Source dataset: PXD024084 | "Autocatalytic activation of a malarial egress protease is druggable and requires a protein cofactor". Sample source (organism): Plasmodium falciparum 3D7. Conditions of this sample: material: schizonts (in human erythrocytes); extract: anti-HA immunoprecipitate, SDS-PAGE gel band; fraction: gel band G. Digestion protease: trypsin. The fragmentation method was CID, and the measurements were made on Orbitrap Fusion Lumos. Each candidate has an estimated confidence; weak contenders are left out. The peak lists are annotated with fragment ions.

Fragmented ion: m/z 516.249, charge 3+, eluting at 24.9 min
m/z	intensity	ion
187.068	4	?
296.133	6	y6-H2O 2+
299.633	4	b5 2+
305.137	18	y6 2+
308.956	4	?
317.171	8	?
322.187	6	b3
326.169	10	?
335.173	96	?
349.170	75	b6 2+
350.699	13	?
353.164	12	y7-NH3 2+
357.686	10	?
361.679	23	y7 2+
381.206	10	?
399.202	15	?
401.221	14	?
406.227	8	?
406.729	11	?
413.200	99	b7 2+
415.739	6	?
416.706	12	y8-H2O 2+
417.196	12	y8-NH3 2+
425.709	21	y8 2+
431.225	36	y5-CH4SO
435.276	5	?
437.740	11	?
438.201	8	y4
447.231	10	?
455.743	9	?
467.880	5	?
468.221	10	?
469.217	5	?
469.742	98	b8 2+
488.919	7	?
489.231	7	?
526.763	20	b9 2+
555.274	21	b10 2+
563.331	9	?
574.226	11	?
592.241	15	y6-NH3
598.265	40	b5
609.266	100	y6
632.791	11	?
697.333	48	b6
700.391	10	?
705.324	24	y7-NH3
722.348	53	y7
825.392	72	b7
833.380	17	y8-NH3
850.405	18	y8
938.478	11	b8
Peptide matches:
1. AHIM[+15.9949]EVQINGGSM[+15.9949]K	very strong
Molecular formula: C63H107N19O22S2; Theoretical neutral mass: 1545.7279 Da; Intensity explained: 73%; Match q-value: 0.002; From protein: 60S ribosomal protein L3 (PF3D7_1027800, Q8IJC6); Species: Plasmodium falciparum